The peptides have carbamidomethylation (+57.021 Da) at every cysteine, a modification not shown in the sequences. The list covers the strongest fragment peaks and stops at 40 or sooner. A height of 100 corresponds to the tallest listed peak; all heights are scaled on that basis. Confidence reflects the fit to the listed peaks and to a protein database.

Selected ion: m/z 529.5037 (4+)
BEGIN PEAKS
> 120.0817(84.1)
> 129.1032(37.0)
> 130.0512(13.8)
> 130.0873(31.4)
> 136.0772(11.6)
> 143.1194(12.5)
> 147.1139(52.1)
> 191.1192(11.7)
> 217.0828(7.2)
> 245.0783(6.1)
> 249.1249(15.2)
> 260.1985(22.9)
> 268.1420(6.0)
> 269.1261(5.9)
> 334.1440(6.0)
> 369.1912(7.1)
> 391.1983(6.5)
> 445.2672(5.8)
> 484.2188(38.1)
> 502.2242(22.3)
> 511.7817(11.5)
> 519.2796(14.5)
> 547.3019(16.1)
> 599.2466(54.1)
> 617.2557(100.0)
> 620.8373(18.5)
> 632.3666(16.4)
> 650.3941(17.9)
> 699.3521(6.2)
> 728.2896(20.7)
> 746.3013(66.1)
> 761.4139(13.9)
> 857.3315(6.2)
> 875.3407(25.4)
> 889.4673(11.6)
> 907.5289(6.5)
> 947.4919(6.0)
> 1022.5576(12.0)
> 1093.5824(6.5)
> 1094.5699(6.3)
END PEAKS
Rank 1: ERTDDEQ[Deamidated]FADEKNYLIK (confidence 0.99)
Elemental formula: C91H139N23O35; Error: +2.5 ppm; Bond coverage: 10 of 16; Protein match: Calcium-binding protein 39-like (CAB39L, Q9H9S4); Neutral mass: 2113.986 Da
Ion assignments: 120.0817 -> imm F, 129.1032 -> y1-H2O, 130.0873 -> y1-NH3, 136.0772 -> imm Y, 147.1139 -> y1, 217.0828 -> internal TD, 245.0783 -> internal DE, 260.1985 -> y2, 268.1420 -> b2-H2O, 269.1261 -> b2-NH3, 334.1440 -> internal FAD, 369.1912 -> b3-H2O, 391.1983 -> internal NYL, 445.2672 -> y7-H2O++, 484.2188 -> b4-H2O, 502.2242 -> b4, 511.7817 -> y8++, 547.3019 -> y9++, 599.2466 -> b5-H2O, 617.2557 -> b5, 620.8373 -> y10++, 650.3941 -> y5, 728.2896 -> b6-H2O, 746.3013 -> b6, 857.3315 -> b7-H2O, 875.3407 -> b7, 907.5289 -> y7, 1022.5576 -> y8, 1093.5824 -> y9

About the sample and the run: Sample from Homo sapiens. Peptides were produced with trypsin as the protease. Note that fragmentation was by HCD.